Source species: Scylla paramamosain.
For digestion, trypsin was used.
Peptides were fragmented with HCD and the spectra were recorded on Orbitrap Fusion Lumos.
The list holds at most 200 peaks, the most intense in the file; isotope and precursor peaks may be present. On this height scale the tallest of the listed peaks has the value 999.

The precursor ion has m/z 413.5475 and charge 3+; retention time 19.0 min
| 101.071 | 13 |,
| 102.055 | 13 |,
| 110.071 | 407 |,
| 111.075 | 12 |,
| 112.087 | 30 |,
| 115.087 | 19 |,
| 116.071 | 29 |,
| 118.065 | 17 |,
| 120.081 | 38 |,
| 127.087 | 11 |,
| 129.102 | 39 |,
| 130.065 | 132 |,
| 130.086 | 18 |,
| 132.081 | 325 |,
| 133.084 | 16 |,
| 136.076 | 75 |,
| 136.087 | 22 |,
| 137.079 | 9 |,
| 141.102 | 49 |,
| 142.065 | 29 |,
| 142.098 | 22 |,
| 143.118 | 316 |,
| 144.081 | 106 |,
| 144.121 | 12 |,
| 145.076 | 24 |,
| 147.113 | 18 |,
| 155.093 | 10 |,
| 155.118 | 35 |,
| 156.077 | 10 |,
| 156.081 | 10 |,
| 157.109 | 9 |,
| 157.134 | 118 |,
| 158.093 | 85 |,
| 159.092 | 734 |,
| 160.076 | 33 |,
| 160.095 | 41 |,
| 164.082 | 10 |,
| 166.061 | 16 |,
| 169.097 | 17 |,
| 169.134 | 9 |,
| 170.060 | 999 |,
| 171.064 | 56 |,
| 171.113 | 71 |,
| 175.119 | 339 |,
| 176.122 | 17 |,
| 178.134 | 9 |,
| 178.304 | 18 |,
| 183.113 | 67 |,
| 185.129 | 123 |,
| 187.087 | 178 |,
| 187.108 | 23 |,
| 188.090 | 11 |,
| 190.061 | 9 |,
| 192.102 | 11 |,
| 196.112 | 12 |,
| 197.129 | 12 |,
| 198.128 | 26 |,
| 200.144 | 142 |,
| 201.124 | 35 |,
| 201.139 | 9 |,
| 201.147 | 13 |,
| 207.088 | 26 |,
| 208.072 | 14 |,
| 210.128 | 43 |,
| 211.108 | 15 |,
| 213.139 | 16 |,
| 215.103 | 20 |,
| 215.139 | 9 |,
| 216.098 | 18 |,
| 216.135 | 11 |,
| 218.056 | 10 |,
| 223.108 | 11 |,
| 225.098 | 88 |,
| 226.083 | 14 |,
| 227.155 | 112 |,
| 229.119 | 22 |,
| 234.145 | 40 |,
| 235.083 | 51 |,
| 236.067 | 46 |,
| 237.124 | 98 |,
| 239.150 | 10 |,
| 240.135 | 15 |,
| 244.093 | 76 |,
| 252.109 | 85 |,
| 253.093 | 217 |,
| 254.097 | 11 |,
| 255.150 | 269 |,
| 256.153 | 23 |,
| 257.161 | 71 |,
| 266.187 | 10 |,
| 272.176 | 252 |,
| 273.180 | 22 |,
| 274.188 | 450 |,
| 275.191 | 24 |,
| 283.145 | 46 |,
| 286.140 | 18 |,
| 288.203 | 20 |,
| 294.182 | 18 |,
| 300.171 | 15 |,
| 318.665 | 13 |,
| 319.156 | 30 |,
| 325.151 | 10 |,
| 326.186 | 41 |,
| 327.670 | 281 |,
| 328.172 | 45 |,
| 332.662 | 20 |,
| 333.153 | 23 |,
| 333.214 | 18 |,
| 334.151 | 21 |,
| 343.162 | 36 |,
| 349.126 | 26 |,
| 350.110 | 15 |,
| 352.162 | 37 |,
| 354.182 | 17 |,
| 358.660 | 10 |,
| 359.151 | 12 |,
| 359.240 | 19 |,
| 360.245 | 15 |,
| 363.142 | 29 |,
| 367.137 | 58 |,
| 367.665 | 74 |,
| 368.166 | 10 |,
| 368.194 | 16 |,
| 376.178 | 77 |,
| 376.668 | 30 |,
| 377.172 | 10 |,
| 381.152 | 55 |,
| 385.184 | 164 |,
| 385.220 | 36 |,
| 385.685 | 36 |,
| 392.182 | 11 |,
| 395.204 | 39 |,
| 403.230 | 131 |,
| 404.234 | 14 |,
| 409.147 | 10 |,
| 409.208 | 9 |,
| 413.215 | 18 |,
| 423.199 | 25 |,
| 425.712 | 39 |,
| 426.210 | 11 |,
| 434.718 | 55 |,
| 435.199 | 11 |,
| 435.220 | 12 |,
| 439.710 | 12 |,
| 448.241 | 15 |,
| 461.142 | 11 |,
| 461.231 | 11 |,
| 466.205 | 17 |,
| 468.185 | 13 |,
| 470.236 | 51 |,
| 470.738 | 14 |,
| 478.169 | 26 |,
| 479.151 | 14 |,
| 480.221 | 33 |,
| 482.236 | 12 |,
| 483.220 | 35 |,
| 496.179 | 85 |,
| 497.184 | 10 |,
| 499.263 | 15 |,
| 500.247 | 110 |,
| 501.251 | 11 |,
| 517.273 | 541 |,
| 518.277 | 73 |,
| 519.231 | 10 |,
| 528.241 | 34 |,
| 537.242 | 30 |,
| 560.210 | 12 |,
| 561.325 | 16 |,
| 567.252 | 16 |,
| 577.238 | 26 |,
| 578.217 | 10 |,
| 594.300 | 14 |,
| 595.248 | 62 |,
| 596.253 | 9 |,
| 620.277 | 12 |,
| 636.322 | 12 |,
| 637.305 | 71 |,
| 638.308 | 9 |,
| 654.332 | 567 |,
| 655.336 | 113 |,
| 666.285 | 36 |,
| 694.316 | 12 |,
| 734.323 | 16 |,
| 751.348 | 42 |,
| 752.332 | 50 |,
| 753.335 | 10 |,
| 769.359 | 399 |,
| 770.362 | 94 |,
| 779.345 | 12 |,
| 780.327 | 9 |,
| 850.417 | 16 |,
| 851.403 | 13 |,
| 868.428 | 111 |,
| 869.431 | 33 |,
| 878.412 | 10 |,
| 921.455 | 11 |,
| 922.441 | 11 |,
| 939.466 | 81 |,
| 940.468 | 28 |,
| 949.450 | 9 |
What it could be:
1. WIAVDHNEVR (very high)
Calculated mass: 1237.6204 Da
Precursor error: +0.2 ppm
Explained intensity: 63%
Bond coverage: 8 of 9
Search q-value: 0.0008
Observed mass: 1237.621 Da
Peptide ends: one end was not made by the enzyme
Residues whose order the peaks leave open: W1-I2
Annotated peaks: Imm-E at 102.06, Imm-H at 110.07, Imm-H iso1 at 111.08, Imm-R-NH3 at 112.09, int(AV-CO) at 143.12, int(AV-CO) iso1 at 144.12, y1-H2O at 157.11, int(IA-CO) at 157.13, y1-NH3 at 158.09, Imm-W at 159.09, Imm-W iso1 at 160.10, int(AV) at 171.11, y1 at 175.12, y1 iso1 at 176.12, int(IA) at 185.13, int(VD-CO) at 187.11, int(EV-CO) at 201.12, int(EV-H2O) at 211.11, int(VD) at 215.10, int(NE-CO) at 216.10, int(DH-CO) at 225.10, int(NE-H2O) at 226.08, int(EV) at 229.12, int(NE) at 244.09, int(HN) at 252.11, int(DH) at 253.09, int(DH) iso1 at 254.10, y2-NH3 at 257.16, a2 at 272.18, a2 iso1 at 273.18, y2 at 274.19, y2 iso1 at 275.19, int(AVD) at 286.14, b2 at 300.17, y5-H2O^2 at 318.67, y5-NH3^2 at 319.16, int(NEV-H2O) at 325.15, y5^2 at 327.67, y5^2 iso1 at 328.17, int(NEV) at 343.16, int(VDH) at 352.16, int(HNE-H2O) at 363.14, int(DHN) at 367.14, y6-H2O^2 at 376.18, y6-NH3^2 at 376.67, y6-NH3^2 iso1 at 377.17, int(HNE) at 381.15, y6^2 at 385.18, y3-H2O at 385.22, y6^2 iso1 at 385.69, y3 at 403.23, y3 iso1 at 404.23, int(AVDH) at 423.20, y7-H2O^2 at 425.71, y7-H2O^2 iso1 at 426.21, y7^2 at 434.72, y7^2 iso1 at 435.22, y8-H2O^2 at 461.23, int(VDHN) at 466.21, y8^2 at 470.24, y8^2 iso1 at 470.74, int(HNEV) at 480.22, int(DHNE) at 496.18, int(DHNE) iso1 at 497.18, y4-H2O at 499.26, y4-NH3 at 500.25, y4-NH3 iso1 at 501.25, y4 at 517.27, y4 iso1 at 518.28, y5-H2O at 636.32, y5-NH3 at 637.31, y5-NH3 iso1 at 638.31, y5 at 654.33, y5 iso1 at 655.34, y6-H2O at 751.35, y6-NH3 at 752.33, y6-NH3 iso1 at 753.34, y6 at 769.36, y6 iso1 at 770.36, y7-H2O at 850.42, y7-NH3 at 851.40, y7 at 868.43, y7 iso1 at 869.43, y8-H2O at 921.46, y8-NH3 at 922.44, y8 at 939.47, y8 iso1 at 940.47